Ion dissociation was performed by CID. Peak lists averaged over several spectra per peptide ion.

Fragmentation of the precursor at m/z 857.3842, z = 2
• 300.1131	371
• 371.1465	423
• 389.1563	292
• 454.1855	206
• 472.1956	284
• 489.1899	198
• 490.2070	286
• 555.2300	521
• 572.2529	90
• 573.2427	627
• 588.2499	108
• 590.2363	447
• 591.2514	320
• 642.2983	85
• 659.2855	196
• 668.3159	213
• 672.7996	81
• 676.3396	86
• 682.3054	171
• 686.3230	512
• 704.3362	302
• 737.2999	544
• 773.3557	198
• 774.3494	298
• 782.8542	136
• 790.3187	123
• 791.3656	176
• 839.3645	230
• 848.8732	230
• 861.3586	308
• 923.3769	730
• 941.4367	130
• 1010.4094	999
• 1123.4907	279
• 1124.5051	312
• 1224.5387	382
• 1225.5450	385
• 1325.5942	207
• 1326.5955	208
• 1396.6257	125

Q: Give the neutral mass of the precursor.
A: Using (m/z − 1.00728) × 2, the mass is 1712.754 Da.

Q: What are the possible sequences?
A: DTTATTLSWFTHMAM - 99%

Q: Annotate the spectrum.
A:
300.11,b3-18
371.15,b4-18
389.16,b4
472.20,b5-18
489.19,y4
490.21,b5
572.25,internal WFTH
573.24,b6-18
590.24,y5
591.25,b6
672.80,b12-18^2+
676.34,a7
686.32,b7-18
704.34,b7
737.30,y6
773.36,b8-18
782.85,b14^2+
791.37,b8
848.87,precursor-17^2+
923.38,y7
1010.41,y8
1123.49,y9
1124.51,b10
1224.54,y10
1225.55,b11
1325.59,y11
1326.60,y11 13C
1396.63,y12

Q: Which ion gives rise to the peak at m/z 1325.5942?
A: It is y11 at m/z 1325.5942: the last 11 residues (TTLSWFTHMAM), charge 1+.

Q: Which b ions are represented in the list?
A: b4, b5, b6, b7, b8, b10, b11 and b14.

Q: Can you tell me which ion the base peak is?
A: Assignment for m/z 1010.4094: y8, i.e. the last 8 residues (SWFTHMAM), charge 1+.

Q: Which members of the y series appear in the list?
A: y4, y5, y6, y7, y8, y9, y10, y11 and y12.